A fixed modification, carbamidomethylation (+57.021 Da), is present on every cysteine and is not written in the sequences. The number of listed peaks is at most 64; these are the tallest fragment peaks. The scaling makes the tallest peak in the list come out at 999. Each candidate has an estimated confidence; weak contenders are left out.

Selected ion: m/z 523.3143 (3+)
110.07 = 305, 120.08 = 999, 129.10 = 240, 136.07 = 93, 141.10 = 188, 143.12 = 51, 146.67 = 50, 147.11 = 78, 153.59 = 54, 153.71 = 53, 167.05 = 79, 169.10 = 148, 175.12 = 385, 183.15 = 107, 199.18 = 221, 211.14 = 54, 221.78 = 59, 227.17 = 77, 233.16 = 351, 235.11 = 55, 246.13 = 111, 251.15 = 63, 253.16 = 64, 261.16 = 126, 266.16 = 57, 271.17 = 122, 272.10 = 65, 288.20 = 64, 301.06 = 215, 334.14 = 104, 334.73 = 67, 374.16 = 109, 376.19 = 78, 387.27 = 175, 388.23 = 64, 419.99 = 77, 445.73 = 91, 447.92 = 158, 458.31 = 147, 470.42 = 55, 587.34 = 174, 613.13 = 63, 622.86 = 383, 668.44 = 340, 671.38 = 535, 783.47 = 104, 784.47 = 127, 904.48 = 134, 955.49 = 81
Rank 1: LLPALRPAYADVLR
Estimated probability: 98%
Modifications: none
Elemental formula: C73H122N20O18
Error: -2.2 ppm
Explained intensity: 33%
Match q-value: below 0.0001
Taxon: Nitrospira moscoviensis
Measured neutral mass: 1566.921 Da
Order not fixed by the main ion series: L5-R6, P7-D11
Peak annotations: 136.07: immonium Y; 175.12: y1; 199.18: a2; 227.17: b2; 271.17: y2-NH3; 288.20: y2; 387.27: y3; 447.92: y12 3+; 587.34: y10 2+; 622.86: y11 2+; 671.38: y12 2+; 904.48: y8

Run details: Material from Nitrospira moscoviensis was analysed. Sample details: run type: fraction series; strain: M-1; genome: NZ_CP011801.1; material: cells; medium: NOB mineral salts medium with nitrite; setting: membrane bioreactor, steady state; extract: soluble protein fraction, high pH reversed-phase fractionated; fraction: high pH fraction 8. Enzyme used for proteolysis: trypsin. Analysis was carried out on Q Exactive.